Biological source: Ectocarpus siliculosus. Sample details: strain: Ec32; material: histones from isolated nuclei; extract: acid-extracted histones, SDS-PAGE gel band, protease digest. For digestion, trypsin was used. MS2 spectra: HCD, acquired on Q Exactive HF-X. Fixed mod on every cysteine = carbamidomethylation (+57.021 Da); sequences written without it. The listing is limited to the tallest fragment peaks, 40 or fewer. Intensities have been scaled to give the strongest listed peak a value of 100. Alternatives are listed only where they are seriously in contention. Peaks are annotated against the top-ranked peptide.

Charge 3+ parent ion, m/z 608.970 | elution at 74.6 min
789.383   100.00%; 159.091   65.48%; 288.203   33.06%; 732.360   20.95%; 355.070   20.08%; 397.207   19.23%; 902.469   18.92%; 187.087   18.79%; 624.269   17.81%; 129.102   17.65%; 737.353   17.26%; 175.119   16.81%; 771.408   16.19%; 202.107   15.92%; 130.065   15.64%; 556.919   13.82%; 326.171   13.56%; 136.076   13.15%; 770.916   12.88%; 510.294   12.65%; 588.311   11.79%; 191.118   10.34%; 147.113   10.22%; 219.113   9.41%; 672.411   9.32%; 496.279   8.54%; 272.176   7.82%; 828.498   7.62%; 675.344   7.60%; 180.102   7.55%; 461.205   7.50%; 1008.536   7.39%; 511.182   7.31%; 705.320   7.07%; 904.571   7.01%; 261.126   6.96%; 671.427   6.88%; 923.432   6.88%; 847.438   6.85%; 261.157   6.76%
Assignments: [(175.119, "y1 +R"), (288.203, "y2 +L"), (588.311, "y5 +GQD"), (675.344, "y6 +S"), (732.360, "y7 +G"), (789.383, "y8 +G"), (902.469, "y9 +I"), (261.126, "b2 +IM[Oxidation]"), (461.205, "b4 +AE"), (624.269, "b5 +Y"), (737.353, "b6 +I"), (923.432, "b7 +W"), (397.207, "b4-CH4SO"), (511.182, "internal M[Oxidation]AEY"), (136.076, "imm(Y)"), (159.091, "imm(W)")]
Proposed peptide: IM[Oxidation]AEYIWIGGSGQDLR (confidence 0.99)
Modified residues: oxidation on M2 | Share of listed intensity explained: 58% | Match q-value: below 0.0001 | Protein: Glutamine synthetase (Esi_0188_0004, D7FPA6) | Position in protein: 29-44 | Organism: Ectocarpus siliculosus | Precursor neutral mass: 1823.888 Da